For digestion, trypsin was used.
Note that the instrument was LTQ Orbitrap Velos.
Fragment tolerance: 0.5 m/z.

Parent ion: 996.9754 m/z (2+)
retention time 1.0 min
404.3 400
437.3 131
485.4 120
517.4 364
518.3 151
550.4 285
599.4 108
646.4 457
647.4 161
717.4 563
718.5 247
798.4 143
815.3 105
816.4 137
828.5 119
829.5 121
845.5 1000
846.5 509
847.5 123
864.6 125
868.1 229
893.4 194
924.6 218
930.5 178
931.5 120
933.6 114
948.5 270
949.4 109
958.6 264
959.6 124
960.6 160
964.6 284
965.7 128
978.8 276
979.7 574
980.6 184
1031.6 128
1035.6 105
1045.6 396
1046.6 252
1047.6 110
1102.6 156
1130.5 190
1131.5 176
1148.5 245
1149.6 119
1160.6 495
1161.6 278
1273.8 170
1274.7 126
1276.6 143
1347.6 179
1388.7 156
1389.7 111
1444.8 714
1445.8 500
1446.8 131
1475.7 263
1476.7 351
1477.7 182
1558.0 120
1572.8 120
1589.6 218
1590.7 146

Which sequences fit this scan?
STNSQSDLDSIQAEITQR
Confidence: 99%

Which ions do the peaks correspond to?
404.3: y3+ | 517.4: y4+ | 646.4: y5+ | 647.4: y5+ iso1 | 717.4: y6+ | 718.5: y6+ iso1 | 815.3: b8-H2O+ | 816.4: b8-NH3+ | 828.5: y7-NH3+ | 845.5: y7+ | 846.5: y7+ iso1 | 930.5: b9-H2O+ | 931.5: b9-H2O+ iso1 | 948.5: b9+ | 949.4: b9+ iso1 | 958.6: y8+ | 959.6: y8+ iso1 | 1035.6: b10+ | 1045.6: y9+ | 1046.6: y9+ iso1 | 1130.5: b11-H2O+ | 1148.5: b11+ | 1149.6: b11+ iso1 | 1160.6: y10+ | 1161.6: y10+ iso1 | 1273.8: y11+ | 1274.7: y11+ iso1 | 1276.6: b12+ | 1347.6: b13+ | 1388.7: y12+ | 1389.7: y12+ iso1 | 1475.7: y13+ | 1476.7: b14+ | 1477.7: b14+ iso1 | 1572.8: b15-NH3+ | 1589.6: b15+ | 1590.7: b15+ iso1

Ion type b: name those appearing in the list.
b9, b10, b11, b12, b13, b14 and b15.

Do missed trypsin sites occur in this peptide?
The peptide contains none.